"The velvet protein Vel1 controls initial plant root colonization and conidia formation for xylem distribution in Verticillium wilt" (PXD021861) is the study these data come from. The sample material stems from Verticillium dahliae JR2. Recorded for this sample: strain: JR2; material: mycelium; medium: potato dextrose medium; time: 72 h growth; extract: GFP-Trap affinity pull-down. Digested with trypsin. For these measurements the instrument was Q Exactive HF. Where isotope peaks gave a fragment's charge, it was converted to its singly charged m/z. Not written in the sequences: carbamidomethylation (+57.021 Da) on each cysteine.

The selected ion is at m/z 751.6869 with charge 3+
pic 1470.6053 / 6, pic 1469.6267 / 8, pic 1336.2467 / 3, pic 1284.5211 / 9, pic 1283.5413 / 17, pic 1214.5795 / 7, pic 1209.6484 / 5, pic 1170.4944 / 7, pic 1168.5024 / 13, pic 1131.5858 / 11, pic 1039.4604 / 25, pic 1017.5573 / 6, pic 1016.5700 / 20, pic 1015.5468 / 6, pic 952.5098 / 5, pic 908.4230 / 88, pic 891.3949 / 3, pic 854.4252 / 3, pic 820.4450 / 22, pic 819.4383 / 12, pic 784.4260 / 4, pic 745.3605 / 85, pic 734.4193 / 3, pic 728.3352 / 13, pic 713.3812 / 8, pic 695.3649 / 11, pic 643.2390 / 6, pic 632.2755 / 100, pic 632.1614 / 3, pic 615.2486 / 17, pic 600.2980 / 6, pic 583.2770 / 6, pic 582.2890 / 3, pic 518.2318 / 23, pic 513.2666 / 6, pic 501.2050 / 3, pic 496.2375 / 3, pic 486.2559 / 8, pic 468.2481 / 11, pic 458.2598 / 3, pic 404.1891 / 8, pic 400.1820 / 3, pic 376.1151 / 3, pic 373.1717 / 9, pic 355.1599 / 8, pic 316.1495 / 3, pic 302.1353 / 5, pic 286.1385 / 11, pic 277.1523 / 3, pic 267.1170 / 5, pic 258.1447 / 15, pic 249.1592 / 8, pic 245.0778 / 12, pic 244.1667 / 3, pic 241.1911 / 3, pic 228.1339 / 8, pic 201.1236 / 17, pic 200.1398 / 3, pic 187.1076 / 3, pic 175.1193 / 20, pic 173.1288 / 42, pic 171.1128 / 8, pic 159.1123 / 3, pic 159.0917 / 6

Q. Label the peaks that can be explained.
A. 159.1123: internal SV-CO, 171.1128: internal GL, 173.1288: a(2), 175.1193: y(1), 187.1076: internal SV, 200.1398: internal LN-CO, 201.1236: b(2), 228.1339: internal LN, 245.0778: internal DE, 249.1592: internal YI-CO, 258.1447: internal ASV, 277.1523: internal YI, 286.1385: internal LDG, 302.1353: internal SVD, 316.1495: b(3), 355.1599: b(4)-H2O, 373.1717: b(4), 376.1151: internal DEM, 400.1820: internal DGLN, 404.1891: y(3), 458.2598: a(5), 468.2481: b(5)-H2O, 486.2559: b(5), 501.2050: y(4)-NH3, 518.2318: y(4), 582.2890: b(6)-H2O, 583.2770: b(6)-NH3, 600.2980: b(6), 615.2486: y(5)-NH3, 632.2755: y(5), 695.3649: b(7)-H2O, 713.3812: b(7), 728.3352: y(6)-NH3, 745.3605: y(6), 784.4260: b(8), 854.4252: b(9)-NH3, 891.3949: y(7)-NH3, 908.4230: y(7), 952.5098: b(10)-H2O, 1039.4604: y(8), 1168.5024: y(9), 1214.5795: b(12), 1283.5413: y(10), 1469.6267: y(12)

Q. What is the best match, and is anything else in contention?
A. SLDGLNLASVDEMYINNNDR
Probability correct: 99%
Could also be: none in contention

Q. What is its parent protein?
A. Uncharacterized protein (VDGE_00223, A0A444RWV9), residues 150 to 169 (not unique: other genes encoding it, 1).

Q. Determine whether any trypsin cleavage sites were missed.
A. No missed sites.